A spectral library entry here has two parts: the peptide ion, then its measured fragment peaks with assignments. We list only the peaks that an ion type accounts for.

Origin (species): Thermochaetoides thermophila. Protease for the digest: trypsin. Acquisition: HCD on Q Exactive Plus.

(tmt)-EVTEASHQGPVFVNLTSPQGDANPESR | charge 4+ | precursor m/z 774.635
110.071	6	immonium H
120.080	12	immonium F
175.118	5	y1
226.118	13	int(PQ)
230.170	13	tag ion
262.150	13	y2
398.166	6	int(PQGD)
430.285	13	a2
488.245	21	y4
527.234	9	y10-NH3++
535.745	48	y10++
556.281	19	b8++
579.262	5	y11++
584.792	26	b9++
602.287	9	y5
633.315	5	b10++
673.325	28	y6
682.852	83	b11++
688.368	5	b4
756.387	95	b12++
759.405	10	b5
788.352	12	y7
805.921	50	b13++
845.373	59	y8
854.425	6	b14-NH3++
862.942	90	b14++
910.976	5	b15-NH3++
919.484	22	b15++
956.407	11	y9-NH3
961.004	12	b16-H2O++
965.487	6	b7-H2O
973.431	25	y9
983.500	17	b7
1004.515	5	b17-H2O++
1070.483	100	y10
1111.557	13	b8
1157.517	30	y11
1168.571	5	b9
1258.564	16	y12
Reliability: 0.99

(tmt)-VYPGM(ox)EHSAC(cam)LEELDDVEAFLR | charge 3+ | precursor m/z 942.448
110.071	70	immonium H
120.081	18	immonium F
175.119	41	y1
230.170	86	tag ion
301.243	17	a1
329.237	30	b1
492.300	46	b2
506.311	47	y4
530.259	42	b7++
564.769	26	b8-H2O++
573.776	37	b8++
600.288	26	b9-H2O++
609.294	17	b9++
646.374	27	b4
689.308	39	b10++
729.411	20	b5-CH4SO
734.418	59	y6
745.850	18	b11++
793.412	20	b5
810.370	18	b12++
810.874	21	b12++ M+1
849.444	61	y7
858.454	77	b6-CH4SO
874.894	32	b13++
921.112	33	prec-CH4SO+++
922.452	50	b6
936.777	22	prec-NH3+++
952.442	19	y16++
964.470	64	y8
1077.556	61	y9
1206.597	59	y10
1335.647	100	y11
1448.725	43	y12
1608.752	24	y13
Reliability: 0.99

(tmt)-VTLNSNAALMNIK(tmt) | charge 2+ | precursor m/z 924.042
230.170	90	tag ion
301.243	36	a1
329.238	56	b1
376.275	64	y1
402.290	4	a2
430.285	41	b2
489.359	27	y2
515.374	11	a3
525.358	5	b3-H2O
543.369	31	b3
586.372	3	y3-NH3
603.402	41	y3
629.417	5	a4
657.412	32	b4
716.448	5	a5
734.442	46	y4
744.445	18	b5
830.494	6	y5-NH3
847.527	33	y5
858.487	27	b6
901.534	14	y6-NH3
915.038	25	prec-H2O++
915.532	100	prec-NH3++
918.564	32	y6
929.525	32	b7
972.567	4	y7-NH3
983.536	4	b8-NH3
989.599	22	y7
1000.561	50	b8
1085.650	3	a9
1096.624	4	b9-NH3
1103.644	15	y8
1113.644	37	b9
1190.676	22	y9
1244.686	19	b10
1287.691	5	y10-NH3
1304.717	26	y10
1358.727	19	b11
1417.802	9	y11
1471.812	8	b12
1501.833	4	y12-NH3
1518.849	18	y12
Reliability: 0.99

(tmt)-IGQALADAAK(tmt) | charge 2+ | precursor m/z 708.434
158.092	29	int(GQ-CO)
186.087	9	int(GQ)
230.169	100	tag ion
315.258	21	a1
343.253	42	b1
376.274	48	y1
400.274	17	b2
447.311	10	y2
500.342	8	a3
501.322	17	y3-NH3
518.348	79	y3
528.333	36	b3
599.371	28	b4
633.375	15	y4
684.458	7	a5
699.429	13	prec-H2O++
704.412	36	y5
712.452	30	b5
783.490	18	b6
800.469	16	y6-NH3
817.497	54	y6
888.531	25	y7
898.517	71	b7
969.557	18	b8
1040.592	17	b9
1073.613	58	y9
Reliability: 0.99